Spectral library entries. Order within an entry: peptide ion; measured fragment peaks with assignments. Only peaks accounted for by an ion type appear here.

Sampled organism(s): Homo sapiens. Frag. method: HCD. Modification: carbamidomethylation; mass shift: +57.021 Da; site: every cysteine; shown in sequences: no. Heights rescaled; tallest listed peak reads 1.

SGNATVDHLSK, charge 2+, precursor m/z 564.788
110.072 0.05 = imm(H); 117.067 0.05 = a2; 129.103 0.17 = y1-H2O; 130.087 0.05 = y1-NH3; 145.061 0.20 = b2; 147.113 0.18 = y1
158.093 0.06 = int(NA-CO); 172.071 0.03 = int(GN); 186.088 0.04 = int(NA); 216.135 0.04 = y2-H2O; 234.146 0.28 = y2; 243.110 0.05 = int(GNA)
251.150 0.04 = int(HL); 259.105 0.47 = b3; 302.145 0.08 = a4; 330.142 0.28 = b4; 347.231 0.05 = y3; 366.177 0.06 = int(DHL)
413.176 0.07 = b5-H2O; 414.165 0.05 = b5-NH3; 453.212 0.06 = int(TVDH); 483.753 0.05 = y9-H2O^2+; 484.291 0.25 = y4; 492.762 0.08 = y9^2+
512.760 0.04 = y10-NH3^2+; 521.274 0.08 = y10^2+; 555.786 0.15 = precursor-H2O^2+; 556.277 0.23 = precursor-NH3^2+; 599.318 0.39 = y5; 698.385 0.51 = y6
781.424 0.07 = y7-H2O; 799.433 1.00 = y7; 852.464 0.05 = y8-H2O; 870.475 0.45 = y8; 895.430 0.05 = b9; 984.511 0.06 = y9
Assignment confidence: 99%